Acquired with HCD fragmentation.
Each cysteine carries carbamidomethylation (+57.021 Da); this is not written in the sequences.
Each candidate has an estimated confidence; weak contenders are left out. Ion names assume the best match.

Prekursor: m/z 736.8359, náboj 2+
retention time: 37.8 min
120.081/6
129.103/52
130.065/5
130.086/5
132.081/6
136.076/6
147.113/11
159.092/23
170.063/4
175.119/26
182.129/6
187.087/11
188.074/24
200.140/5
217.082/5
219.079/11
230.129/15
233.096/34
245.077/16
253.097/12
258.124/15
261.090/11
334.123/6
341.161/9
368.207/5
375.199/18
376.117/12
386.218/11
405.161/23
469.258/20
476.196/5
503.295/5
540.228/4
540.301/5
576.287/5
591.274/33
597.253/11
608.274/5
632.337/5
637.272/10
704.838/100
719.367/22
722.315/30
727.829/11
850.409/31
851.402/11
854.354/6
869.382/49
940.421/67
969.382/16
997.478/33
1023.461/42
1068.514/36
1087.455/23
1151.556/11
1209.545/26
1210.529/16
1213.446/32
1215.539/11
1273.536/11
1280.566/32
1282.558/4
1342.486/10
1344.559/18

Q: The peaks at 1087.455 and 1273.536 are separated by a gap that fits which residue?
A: Measured gap 186.081 versus residue mass 186.079: a match to tryptophan (W).

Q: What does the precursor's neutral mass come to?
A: Take the m/z, subtract 1.00728, multiply what remains by 2, and you get 1471.657 Da.

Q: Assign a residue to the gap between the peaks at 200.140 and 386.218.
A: The gap comes to 186.078. The residue that fits is tryptophan (W), residue mass 186.079.

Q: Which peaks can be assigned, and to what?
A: 175.119: y1, 375.199: y3, 591.274: y5, 722.315: y6, 869.382: y7, 940.421: y8, 1087.455: y9, 1273.536: y10, 637.272: y10++, 200.140: b2, 386.218: b3, 1023.461: y9-CH4SO, 1209.545: y10-CH4SO, 1280.566: y11-CH4SO, 182.129: b2-H2O, 368.207: b3-H2O, 469.258: b4-CH4SO, 704.838: p-CH4SO++, 727.829: p-H2O++, 405.161: internal-AWM(ox), 476.196: internal-AWM(ox)A, 120.081: immonium F, 159.092: immonium W

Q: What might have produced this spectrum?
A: {"KAWM(ox)AFMSEAER": 0.99}

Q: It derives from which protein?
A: Protein kinase C and casein kinase substrate in neurons protein 2 (PACSIN2, Q9UNF0), residues 81 to 92.

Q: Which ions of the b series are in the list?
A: b2 and b3.